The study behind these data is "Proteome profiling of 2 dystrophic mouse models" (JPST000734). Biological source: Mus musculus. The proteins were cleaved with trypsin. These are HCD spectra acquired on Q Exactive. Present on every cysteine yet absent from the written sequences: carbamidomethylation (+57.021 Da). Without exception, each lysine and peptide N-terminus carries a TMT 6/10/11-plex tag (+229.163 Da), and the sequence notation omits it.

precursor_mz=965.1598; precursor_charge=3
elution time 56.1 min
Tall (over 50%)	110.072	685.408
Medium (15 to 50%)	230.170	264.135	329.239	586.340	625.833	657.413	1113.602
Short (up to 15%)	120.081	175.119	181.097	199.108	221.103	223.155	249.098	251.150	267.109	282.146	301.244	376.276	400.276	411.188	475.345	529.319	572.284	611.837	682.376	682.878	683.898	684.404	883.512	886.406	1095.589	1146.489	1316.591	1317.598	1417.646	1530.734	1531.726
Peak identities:
y1: 175.119
y4: 572.284
y7: 886.406
y9: 1146.489
y11: 1316.591
y12: 1417.646
y13: 1530.734
b1: 329.239
b2: 400.276
b3: 529.319
b4: 586.340
b5: 685.408
b7: 883.512
b9: 1113.602
b10(2+): 625.833
b11(2+): 682.376
b9-H2O: 1095.589
a1: 301.244
a5: 657.413
int. PT-H2O: 181.097
int. PT: 199.108
int. HL-CO: 223.155
int. EH-H2O: 249.098
int. HL: 251.150
int. EH: 267.109
Imm-H: 110.072
Imm-F: 120.081
tag ion: 230.170
b11(2+) iso1: 682.878
y11 iso1: 1317.598
y13 iso1: 1531.726
Hits:
1. VAEGVPTTEHLLTGLMEGQEYSFR [secure]
Modified residues: only the fixed ones | Chemical formula: C125[13C]4H202N31[15N]O41S | Error: +1.6 ppm | Share of listed intensity explained: 88% | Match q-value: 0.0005 | Source protein: Titin (Ttn, A2ASS6) | Organism: Mus musculus | Order not shown by the fragments: P6-T7, T8-E9, G14-L15, M16-E17, G18-E20, Y21-F23